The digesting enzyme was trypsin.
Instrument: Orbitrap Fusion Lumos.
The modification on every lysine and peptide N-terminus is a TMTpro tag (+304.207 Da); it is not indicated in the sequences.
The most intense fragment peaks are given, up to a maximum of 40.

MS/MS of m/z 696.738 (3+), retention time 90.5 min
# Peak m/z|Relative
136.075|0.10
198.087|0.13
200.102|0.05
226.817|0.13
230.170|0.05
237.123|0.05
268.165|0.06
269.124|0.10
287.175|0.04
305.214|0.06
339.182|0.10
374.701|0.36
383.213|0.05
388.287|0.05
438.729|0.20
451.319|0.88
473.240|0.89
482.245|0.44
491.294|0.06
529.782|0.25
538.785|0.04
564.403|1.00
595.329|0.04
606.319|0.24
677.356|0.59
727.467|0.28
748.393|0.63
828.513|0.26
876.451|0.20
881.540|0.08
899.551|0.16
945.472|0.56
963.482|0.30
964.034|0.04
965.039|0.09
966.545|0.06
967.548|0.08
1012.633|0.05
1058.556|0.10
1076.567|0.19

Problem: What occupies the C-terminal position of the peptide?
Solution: Residue: lysine (K).

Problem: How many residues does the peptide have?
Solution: 13 amino acid residues.

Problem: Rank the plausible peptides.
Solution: {"WDAAQSLLATYIK": "almost certain"}

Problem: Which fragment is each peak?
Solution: 136.075 (Imm-Y), 200.102 (int AQ), 305.214 (tag ion), 451.319 (y1), 491.294 (b1), 564.403 (y2), 606.319 (b2), 677.356 (b3), 727.467 (y3), 748.393 (b4), 828.513 (y4), 876.451 (b5), 881.540 (y5-H2O), 899.551 (y5), 945.472 (b6-H2O), 963.482 (b6), 1012.633 (y6), 1058.556 (b7-H2O), 1076.567 (b7)

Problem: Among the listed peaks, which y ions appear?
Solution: y1, y2, y3, y4, y5 and y6.

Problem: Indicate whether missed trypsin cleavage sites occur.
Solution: Missed sites: 0.